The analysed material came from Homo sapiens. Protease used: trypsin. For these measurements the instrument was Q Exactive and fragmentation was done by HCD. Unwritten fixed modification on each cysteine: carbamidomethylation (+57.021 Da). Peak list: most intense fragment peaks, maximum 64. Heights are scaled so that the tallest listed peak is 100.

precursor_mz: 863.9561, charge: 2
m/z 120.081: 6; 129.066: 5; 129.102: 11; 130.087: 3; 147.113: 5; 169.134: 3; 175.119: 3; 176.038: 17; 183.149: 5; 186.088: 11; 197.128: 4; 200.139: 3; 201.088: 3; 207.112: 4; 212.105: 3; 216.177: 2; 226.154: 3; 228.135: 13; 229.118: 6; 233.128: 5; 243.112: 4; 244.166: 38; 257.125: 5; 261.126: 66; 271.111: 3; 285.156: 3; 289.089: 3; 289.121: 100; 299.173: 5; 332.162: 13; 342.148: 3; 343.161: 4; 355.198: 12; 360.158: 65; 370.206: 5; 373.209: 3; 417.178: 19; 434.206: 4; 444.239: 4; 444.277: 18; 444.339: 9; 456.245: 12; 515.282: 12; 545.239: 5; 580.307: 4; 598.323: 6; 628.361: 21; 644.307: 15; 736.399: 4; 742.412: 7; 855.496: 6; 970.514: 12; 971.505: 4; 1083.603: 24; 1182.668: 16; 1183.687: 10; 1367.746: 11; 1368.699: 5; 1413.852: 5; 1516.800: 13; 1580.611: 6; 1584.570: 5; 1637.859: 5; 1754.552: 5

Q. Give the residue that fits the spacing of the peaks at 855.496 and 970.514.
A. A residue mass of 115.027, that of aspartate (D), matches the observed gap of 115.018.

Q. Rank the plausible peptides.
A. [+27.9949]-M[+15.9949]IAGQVLDINLAAEPK [0.90]

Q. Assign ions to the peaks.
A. 129.066 internal-AG, 129.102 y1-H2O, 130.087 y1-NH3, 147.113 y1, 176.038 b1, 186.088 internal-GQ, 200.139 internal-QV-CO, 201.088 internal-AE, 226.154 y2-H2O, 228.135 internal-QV, 229.118 internal-LD, 244.166 y2, 257.125 internal-AGQ, 261.126 a2, 271.111 b2-H2O, 285.156 internal-GQV, 289.121 b2, 299.173 internal-NLA, 332.162 a3, 342.148 b3-H2O, 343.161 internal-DIN, 355.198 y3-H2O, 360.158 b3, 370.206 internal-IAGQ, 373.209 y3, 417.178 b4, 444.239 y4, 456.245 internal-QVLD, 515.282 y5, 545.239 b5, 580.307 b6-CH4SO, 628.361 y6, 644.307 b6, 742.412 y7, 855.496 y8, 970.514 y9, 1083.603 y10, 1182.668 y11, 1367.746 y13, 1516.800 b15-CH4SO

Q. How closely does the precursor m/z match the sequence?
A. Since the calculated m/z is 863.9558, the error works out to +0.3 ppm.